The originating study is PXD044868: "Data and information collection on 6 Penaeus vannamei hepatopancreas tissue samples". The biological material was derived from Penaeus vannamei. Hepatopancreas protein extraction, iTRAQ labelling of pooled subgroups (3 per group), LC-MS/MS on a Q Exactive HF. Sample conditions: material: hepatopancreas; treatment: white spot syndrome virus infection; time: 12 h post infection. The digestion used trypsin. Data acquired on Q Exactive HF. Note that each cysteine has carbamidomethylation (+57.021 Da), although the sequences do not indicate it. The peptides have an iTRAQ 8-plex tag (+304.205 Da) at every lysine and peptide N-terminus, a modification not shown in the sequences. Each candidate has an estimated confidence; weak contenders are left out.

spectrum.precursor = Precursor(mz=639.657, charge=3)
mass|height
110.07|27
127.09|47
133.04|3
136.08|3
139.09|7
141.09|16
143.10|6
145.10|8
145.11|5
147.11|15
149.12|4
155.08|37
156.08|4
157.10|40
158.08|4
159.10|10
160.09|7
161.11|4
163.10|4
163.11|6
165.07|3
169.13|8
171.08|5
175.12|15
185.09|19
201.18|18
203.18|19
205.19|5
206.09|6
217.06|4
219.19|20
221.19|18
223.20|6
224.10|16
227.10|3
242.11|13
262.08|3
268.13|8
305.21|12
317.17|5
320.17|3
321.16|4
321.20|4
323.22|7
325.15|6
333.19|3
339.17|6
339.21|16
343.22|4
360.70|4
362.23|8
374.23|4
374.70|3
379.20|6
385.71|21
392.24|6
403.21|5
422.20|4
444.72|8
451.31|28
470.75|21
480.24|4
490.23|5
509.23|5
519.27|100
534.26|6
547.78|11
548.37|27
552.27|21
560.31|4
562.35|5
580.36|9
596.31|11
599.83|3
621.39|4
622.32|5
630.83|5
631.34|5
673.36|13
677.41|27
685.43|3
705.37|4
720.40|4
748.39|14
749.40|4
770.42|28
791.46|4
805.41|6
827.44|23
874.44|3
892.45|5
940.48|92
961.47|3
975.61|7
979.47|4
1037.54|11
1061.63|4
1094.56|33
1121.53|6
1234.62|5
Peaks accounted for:
y1	451.31
y2	580.36
y3	677.41
y3^2	339.21
y4	791.46
b1	392.24
b2	552.27
b4	748.39
b5	805.41
b6	892.45
b7	979.47
y2-H2O	562.35
y7-H2O	1094.56
y7-H2O^2	547.78
b2-H2O	534.26
b6-H2O	874.44
b7-H2O	961.47
a4	720.40
imm. C(cam)	133.04
intact tag	305.21
Candidates, best first:
#1 SCPVGSSM[+15.9949]NPEK (99%)
Theoretical neutral mass: 1915.9593 Da | Cleavages seen: 10 of 11 | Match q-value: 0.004 | Protein: Endothelin-converting enzyme 1 (C7M84_021305, A0A3R7LPK0) | Organism: Penaeus vannamei | Neutral mass: 1915.949 Da | Order not shown by the fragments: P3-V4